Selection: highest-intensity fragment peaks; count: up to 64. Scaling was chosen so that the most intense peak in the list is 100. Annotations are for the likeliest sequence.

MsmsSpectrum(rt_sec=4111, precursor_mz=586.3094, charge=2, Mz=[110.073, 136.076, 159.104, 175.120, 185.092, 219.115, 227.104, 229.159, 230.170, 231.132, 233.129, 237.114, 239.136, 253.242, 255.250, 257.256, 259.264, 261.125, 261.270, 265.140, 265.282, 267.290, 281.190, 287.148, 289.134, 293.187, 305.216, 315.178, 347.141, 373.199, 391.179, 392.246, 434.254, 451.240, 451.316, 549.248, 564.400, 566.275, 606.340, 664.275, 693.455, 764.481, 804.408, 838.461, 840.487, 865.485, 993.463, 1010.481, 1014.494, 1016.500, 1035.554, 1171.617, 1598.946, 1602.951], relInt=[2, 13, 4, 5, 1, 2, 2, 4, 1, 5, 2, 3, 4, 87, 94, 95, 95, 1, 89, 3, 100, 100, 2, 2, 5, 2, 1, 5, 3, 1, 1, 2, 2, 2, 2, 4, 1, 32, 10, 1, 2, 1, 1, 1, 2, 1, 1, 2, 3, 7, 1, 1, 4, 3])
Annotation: y_1 175.120 | y_4 566.275 | b_1 392.246 | b_3 606.340 | y_2-17 289.134 | y_4-17 549.248 | y_5-17 664.275 | precursor 1171.617 | imm(Y) 136.076 | cleaved tag 305.216
Call: [TMTpro]-SVDPYMR (very low)

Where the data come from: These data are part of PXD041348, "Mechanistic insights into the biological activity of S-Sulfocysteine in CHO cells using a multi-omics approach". The sample comes from Cricetulus griseus. Enzyme used for proteolysis: trypsin. The peptides were measured on timsTOF Pro.